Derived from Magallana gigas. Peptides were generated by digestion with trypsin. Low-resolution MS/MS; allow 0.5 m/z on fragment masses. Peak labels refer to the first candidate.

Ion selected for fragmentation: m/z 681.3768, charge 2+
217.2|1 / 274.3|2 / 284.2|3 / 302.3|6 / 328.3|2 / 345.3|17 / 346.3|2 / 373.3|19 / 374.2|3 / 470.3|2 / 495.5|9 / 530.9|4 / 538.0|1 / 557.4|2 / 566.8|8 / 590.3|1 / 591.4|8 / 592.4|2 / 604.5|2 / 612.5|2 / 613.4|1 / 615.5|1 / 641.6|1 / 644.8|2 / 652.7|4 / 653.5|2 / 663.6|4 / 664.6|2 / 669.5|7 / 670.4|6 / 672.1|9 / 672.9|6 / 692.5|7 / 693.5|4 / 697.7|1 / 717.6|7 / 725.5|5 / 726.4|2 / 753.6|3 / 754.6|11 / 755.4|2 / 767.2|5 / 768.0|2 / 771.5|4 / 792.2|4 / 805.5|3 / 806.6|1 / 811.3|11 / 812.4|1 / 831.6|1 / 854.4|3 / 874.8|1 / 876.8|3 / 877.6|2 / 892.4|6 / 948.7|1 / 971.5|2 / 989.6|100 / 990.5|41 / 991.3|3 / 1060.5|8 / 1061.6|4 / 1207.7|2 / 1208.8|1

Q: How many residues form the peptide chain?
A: Its length is 13 residues.

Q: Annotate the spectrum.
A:
mz,ion
284.2,b3-H2O
302.3,b3
345.3,a4
373.3,b4
374.2,b4 isotope
495.5,y9++
530.9,y10++
591.4,y5
592.4,y5 isotope
670.4,b7
672.1,precursor-H2O++
692.5,y6
693.5,y6 isotope
753.6,b8-H2O
771.5,b8
805.5,y7
806.6,y7 isotope
971.5,y9-H2O
989.6,y9
990.5,y9 isotope
1060.5,y10
1061.6,y10 isotope
1207.7,y11
1208.8,y11 isotope

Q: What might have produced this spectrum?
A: GPFAPSLTPFSLK, very high, 99%

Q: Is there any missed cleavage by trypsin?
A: None were missed.

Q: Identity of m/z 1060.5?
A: The signal at m/z 1060.5 corresponds to y10, namely the last 10 residues (APSLTPFSLK), charge 1+.